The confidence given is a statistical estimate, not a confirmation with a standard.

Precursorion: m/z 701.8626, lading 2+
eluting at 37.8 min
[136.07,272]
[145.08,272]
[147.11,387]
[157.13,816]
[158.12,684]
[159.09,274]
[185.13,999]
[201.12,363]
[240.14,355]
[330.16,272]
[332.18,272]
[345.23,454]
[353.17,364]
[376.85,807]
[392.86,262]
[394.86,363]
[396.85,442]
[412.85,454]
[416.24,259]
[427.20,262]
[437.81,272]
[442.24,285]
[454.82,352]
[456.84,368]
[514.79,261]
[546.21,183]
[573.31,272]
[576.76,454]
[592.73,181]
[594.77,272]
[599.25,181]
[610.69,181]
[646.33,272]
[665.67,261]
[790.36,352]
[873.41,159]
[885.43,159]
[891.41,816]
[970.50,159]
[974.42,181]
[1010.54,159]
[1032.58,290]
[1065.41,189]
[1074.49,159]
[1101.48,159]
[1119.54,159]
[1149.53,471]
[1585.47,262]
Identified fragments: 147.11 y1, 646.33 y6, 790.36 y8, 891.41 y9, 1119.54 y11, 873.41 y9-18, 157.13 a2
Assignment: ALVDITSGANEGQK, 90%
Protein: Hypothetical membrane protein (Cgl2846, Q8NLU1); Residues whose order the peaks leave open: A1-V3, D4-I5, S7-G8, A9-Q13

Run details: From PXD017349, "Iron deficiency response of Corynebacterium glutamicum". Taxon: Corynebacterium glutamicum ATCC 13032. Conditions of this sample: strain: ATCC 13032; genotype: wild type; material: cells; medium: glucose minimal medium; time: late exponential phase; treatment: regular iron; dose: 36 µM iron. The enzyme used for digestion was trypsin. Spectra from TripleTOF 6600.